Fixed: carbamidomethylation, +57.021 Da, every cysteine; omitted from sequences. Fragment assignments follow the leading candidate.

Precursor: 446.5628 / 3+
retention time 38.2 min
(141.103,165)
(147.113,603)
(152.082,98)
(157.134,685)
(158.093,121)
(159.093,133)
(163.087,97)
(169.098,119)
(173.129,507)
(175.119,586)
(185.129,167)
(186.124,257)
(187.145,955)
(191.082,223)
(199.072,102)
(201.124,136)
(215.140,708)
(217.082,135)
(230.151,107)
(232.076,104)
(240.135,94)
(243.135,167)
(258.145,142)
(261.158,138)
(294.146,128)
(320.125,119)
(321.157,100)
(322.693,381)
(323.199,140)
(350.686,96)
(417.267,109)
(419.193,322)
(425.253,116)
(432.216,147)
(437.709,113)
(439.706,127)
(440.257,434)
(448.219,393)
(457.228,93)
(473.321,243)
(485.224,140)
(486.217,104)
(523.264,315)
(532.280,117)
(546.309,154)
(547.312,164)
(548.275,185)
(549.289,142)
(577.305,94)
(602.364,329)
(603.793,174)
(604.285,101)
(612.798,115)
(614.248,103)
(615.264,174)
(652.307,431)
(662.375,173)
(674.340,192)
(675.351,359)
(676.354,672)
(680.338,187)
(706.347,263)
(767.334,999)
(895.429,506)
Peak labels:
mz,ion
158.093,y1-NH3
175.119,y1
215.140,a2
243.135,b2
321.157,y2-NH3
439.706,y7-NH3++
448.219,y7++
523.264,y4
548.275,y9++
603.793,y10-H2O++
604.285,y10-NH3++
612.798,y10++
652.307,y5
767.334,y6
895.429,y7
Candidate peptides:
1. LESLKDEGQYR | 99%
Modifications: none
Chemical formula: C57H92N16O21
Precursor mass error: +3.2 ppm
Cleavages seen: 7 of 10
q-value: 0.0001

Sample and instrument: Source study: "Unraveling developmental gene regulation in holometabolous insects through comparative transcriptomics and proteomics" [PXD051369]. Taxonomy: Bombyx mori. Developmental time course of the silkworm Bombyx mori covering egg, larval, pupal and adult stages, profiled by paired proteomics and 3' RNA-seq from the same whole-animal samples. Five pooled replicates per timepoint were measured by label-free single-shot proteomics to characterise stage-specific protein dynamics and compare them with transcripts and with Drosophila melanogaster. Conditions of this sample: material: whole animal; time: pupa, day 3 post-pupation; stage: pupa. The protease here was trypsin. Spectra from Orbitrap Exploris 480, fragmentation method HCD.